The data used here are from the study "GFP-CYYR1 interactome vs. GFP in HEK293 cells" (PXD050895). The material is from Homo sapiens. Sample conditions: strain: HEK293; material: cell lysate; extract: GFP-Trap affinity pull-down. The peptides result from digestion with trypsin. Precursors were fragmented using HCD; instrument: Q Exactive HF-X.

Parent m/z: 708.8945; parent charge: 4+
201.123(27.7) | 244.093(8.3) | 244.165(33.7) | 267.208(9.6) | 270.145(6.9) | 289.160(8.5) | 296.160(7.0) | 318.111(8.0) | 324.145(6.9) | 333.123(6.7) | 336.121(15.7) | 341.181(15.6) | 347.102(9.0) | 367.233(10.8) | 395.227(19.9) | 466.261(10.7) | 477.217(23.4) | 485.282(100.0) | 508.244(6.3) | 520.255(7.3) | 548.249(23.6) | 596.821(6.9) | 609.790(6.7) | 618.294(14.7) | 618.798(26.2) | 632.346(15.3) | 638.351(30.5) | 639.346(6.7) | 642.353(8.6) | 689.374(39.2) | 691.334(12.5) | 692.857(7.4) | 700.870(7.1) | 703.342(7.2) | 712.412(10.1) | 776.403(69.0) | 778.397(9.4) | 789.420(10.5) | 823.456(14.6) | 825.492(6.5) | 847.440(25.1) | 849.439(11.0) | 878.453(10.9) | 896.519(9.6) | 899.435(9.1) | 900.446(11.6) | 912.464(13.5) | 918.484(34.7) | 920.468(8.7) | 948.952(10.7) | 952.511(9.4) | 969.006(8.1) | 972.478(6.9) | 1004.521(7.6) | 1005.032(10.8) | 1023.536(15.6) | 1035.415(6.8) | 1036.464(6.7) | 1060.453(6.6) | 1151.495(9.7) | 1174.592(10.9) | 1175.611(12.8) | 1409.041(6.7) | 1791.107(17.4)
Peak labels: 712.412 (b7), 825.492 (b8), 896.519 (b9), 912.464 (y15^2+), 969.006 (y16^2+), 972.478 (y8-H2O), 1004.521 (y17^2+)
Candidate peptides: {"SGLRGQLLALTIQHEKPDLEEQKTK": "60%"}